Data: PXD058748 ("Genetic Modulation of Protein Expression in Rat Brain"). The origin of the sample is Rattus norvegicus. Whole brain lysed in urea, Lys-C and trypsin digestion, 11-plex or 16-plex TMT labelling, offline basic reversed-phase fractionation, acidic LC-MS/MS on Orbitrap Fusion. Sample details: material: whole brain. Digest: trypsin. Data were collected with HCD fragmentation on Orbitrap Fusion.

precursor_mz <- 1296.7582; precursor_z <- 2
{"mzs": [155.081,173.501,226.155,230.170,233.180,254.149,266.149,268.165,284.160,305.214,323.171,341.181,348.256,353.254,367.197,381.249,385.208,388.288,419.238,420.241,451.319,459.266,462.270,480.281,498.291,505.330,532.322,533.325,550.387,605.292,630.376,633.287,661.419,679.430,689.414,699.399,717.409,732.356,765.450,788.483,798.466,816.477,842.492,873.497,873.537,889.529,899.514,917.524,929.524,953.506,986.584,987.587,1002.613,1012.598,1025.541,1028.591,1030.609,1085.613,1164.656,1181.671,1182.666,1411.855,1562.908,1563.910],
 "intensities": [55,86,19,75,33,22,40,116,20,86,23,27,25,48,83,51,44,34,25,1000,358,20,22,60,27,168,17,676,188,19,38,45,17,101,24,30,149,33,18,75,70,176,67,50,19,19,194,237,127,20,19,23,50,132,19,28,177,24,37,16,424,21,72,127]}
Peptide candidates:
#1 [TMTpro]-DIPSVTIPGLIPGVSYEVK[TMTpro]: 0.99
PTMs: a TMTpro tag on the N-terminus and a TMTpro tag on K19
Calculated monoisotopic mass: 2591.5071 Da
Mass error: -2.0 ppm
Matched intensity: 87%
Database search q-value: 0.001
Measured neutral mass: 2591.502 Da
Interpreted peaks:
  155.081 int(PG)
  254.149 int(PGV)
  266.149 int(PSV-H2O)
  268.165 int(IPG)
  284.160 int(PSV)
  305.214 cleaved tag
  341.181 int(PGVS)
  381.249 int(IPGL)
  385.208 int(PSVT)
  420.241 b1
  451.319 y1
  498.291 int(PSVTI)
  505.330 a2
  533.325 b2
  550.387 y2
  630.376 b3
  633.287 int(PGVSYE)
  661.419 y3-H2O
  679.430 y3
  689.414 a4
  699.399 b4-H2O
  717.409 b4
  788.483 a5
  798.466 b5-H2O
  816.477 b5
  842.492 y4
  889.529 a6
  899.514 b6-H2O
  917.524 b6
  929.524 y5
  1002.613 a7
  1012.598 b7-H2O
  1028.591 y6
  1030.609 b7
  1085.613 y7
  1164.656 y8-H2O
  1182.666 y8
  1562.908 y12
  1563.910 y12 M+1